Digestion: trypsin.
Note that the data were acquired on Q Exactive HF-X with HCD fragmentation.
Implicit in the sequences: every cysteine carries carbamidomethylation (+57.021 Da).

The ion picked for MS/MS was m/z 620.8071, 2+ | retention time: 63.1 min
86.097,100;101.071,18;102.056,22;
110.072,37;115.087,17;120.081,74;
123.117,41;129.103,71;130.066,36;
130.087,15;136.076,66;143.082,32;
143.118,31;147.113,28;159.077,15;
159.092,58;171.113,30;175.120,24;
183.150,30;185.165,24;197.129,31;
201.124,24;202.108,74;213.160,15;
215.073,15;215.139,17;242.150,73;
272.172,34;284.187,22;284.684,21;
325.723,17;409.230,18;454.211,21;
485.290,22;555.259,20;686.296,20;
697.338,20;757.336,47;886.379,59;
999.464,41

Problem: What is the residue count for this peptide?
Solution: It has 11 residues.

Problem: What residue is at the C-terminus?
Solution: K, lysine.

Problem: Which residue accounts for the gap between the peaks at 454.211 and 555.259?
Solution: The gap is 101.048, which matches threonine (T), residue mass 101.048.

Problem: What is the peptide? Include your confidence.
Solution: AAVLEAMTCFK
Assignment confidence: 0.99
Not ruled out: -

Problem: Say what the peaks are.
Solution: 147.113 [y1]; 454.211 [y3]; 555.259 [y4]; 686.296 [y5]; 757.336 [y6]; 886.379 [y7]; 999.464 [y8]; 143.082 [b2]; 242.150 [b3]; 129.103 [y1-18]; 130.087 [y1-17]; 115.087 [a2]; 86.097 [immonium L/I]; 102.056 [immonium E]; 120.081 [immonium F]

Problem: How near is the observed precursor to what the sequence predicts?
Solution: Error in ppm: +0.4 (calculated m/z 620.8069).

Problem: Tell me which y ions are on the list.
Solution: y1, y3, y4, y5, y6, y7 and y8.

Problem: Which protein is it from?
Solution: Delta-aminolevulinic acid dehydratase (ALAD, D8LEC7), residues 377 to 387.

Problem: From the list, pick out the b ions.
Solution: b2 and b3.